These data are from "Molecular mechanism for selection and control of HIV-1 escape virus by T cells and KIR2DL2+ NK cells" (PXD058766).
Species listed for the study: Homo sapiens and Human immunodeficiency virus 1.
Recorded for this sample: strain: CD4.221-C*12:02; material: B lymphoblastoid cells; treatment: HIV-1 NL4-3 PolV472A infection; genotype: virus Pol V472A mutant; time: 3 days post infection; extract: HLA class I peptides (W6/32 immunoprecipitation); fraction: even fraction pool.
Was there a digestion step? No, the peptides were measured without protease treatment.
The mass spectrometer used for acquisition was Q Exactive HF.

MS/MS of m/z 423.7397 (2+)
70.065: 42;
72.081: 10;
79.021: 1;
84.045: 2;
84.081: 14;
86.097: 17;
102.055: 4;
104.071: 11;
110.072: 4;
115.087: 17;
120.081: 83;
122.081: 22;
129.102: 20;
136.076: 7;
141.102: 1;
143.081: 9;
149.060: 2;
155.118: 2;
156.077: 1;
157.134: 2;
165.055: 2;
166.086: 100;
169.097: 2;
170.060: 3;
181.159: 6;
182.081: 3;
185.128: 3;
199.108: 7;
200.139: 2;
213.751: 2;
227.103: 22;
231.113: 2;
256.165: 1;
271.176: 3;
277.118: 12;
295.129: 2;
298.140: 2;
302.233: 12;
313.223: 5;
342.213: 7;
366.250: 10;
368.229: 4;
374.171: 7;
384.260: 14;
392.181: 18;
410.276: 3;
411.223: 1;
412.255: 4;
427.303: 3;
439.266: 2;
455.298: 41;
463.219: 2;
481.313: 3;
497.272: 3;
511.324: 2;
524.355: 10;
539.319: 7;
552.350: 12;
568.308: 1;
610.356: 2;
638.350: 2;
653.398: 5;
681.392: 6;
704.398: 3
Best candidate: AAKLAPEF
Estimated confidence: 0.99
Alternative assignments: none
Modified residues: none
Molecular formula: C40H63N9O11
Calculated monoisotopic mass: 845.4647 Da
Mass error: +0.2 ppm
Bonds covered: 6 of 7
Protein match: Peroxiredoxin-6 (PRDX6, P30041)
Peak labels:
166.086  y1
295.129  y2
392.181  y3
463.219  y4
704.398  y6
143.081  b2
271.176  b3
384.260  b4
455.298  b5
552.350  b6
681.392  b7
277.118  y2-H2O
374.171  y3-H2O
366.250  b4-H2O
115.087  a2
427.303  a5
524.355  a6
653.398  a7
141.102  internal-AP-CO
157.134  internal-LA-CO
169.097  internal-AP
185.128  internal-LA
199.108  internal-PE-CO
200.139  internal-AK
227.103  internal-PE
298.140  internal-APE
313.223  internal-AKL
410.276  internal-KLAP
411.223  internal-LAPE
70.065  imm. P
84.045  imm. E-H2O
84.081  imm. K-NH3
86.097  imm. L/I
102.055  imm. E
120.081  imm. F